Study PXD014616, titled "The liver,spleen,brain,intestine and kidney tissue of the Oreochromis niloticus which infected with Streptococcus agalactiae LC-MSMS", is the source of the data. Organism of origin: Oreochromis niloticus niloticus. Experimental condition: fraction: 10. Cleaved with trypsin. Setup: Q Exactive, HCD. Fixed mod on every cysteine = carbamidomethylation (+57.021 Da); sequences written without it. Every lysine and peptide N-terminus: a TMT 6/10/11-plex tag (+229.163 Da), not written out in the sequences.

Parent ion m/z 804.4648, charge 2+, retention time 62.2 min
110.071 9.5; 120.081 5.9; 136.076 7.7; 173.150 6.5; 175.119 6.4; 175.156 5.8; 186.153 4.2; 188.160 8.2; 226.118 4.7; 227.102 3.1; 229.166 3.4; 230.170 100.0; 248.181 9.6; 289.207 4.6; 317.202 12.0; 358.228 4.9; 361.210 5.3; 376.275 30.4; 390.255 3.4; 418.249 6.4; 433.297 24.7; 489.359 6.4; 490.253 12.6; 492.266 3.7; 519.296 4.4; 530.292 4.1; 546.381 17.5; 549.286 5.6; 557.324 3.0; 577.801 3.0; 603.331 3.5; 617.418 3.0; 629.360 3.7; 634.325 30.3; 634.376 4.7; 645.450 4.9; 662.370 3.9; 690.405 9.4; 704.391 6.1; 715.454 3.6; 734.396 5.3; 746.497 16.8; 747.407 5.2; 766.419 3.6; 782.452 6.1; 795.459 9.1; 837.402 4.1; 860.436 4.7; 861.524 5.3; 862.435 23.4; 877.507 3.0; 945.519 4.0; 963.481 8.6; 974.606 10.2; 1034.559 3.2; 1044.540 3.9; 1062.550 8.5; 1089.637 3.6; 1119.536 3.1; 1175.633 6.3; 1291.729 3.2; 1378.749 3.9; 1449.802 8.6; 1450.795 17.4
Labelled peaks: intact tag at 230.170 | a1 at 289.207 | b1 at 317.202 | y1 at 376.275 | a2 at 390.255 | b2 at 418.249 | y2 at 433.297 | b3 at 519.296 | y3 at 546.381 | b4 at 634.325 | y4 at 645.450 | y5 at 746.497 | b5 at 747.407 | parent-H2O(2+) at 795.459 | y6 at 861.524 | b6 at 862.435 | b7 at 963.481 | y7 at 974.606 | a8 at 1034.559 | b8-H2O at 1044.540 | b8 at 1062.550 | y8 at 1089.637 | b9 at 1175.633 | y10 at 1291.729
Peptide candidates:
- STTDLDTVLGK, high, 99%
Molecular formula: C64[13C]8H124N14[15N]2O24
Monoisotopic mass: 1606.9183 Da
Backbone bonds with an ion: 10 of 10
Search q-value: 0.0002
Source protein: Aminoacyl tRNA synthetase complex interacting multifunctional protein 2 (AIMP2, I3J1U1)
Protein positions: 104-114
Protein's organism: Oreochromis niloticus
Measured neutral mass: 1606.915 Da
Order not shown by the fragments: none
Probable co-eluting peptide: MEIQEMQLK (2+), giving y2 at 489.359 | b2 at 490.253 | y3 at 617.418 | b5 at 860.436 | y5 at 877.507 | b7 at 1119.536